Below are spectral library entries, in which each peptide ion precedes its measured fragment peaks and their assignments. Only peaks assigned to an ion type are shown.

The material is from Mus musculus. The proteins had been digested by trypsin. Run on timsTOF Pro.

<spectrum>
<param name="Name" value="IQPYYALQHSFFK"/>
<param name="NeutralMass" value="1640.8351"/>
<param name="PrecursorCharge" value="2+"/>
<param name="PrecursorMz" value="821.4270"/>
<mass_to_charge>495.2290 528.2870 643.3320 665.3360 692.3480 793.4000 812.9200 906.4770 977.5280 1140.5830 1400.7159 1510.7460 1528.7590</mass_to_charge>
<RelativeIntensity>3 3 28 5 3 5 6 6 4 4 100 6 3</RelativeIntensity>
<label>"int(PYYA)" "y4" "y10-H2O^2" "b5" "y11-NH3^2" "y6" "precursor-NH3^2" "y7" "b8" "y9" "y11" "y12-H2O" "y12"</label>
</spectrum>
How sure: 99%

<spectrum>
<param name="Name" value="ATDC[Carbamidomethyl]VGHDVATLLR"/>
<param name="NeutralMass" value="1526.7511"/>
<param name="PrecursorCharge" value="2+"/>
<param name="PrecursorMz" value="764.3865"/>
<mass_to_charge>448.1500 573.3700 672.4390 787.4680 856.3250 924.5260 981.5480 1080.6200 1355.6689 1527.7590</mass_to_charge>
<RelativeIntensity>1 2 2 3 1 3 8 2 5 100</RelativeIntensity>
<label>"b4" "y5" "y6" "y7" "b8" "y8" "y9" "y10" "y12" "precursor"</label>
</spectrum>
How sure: 99%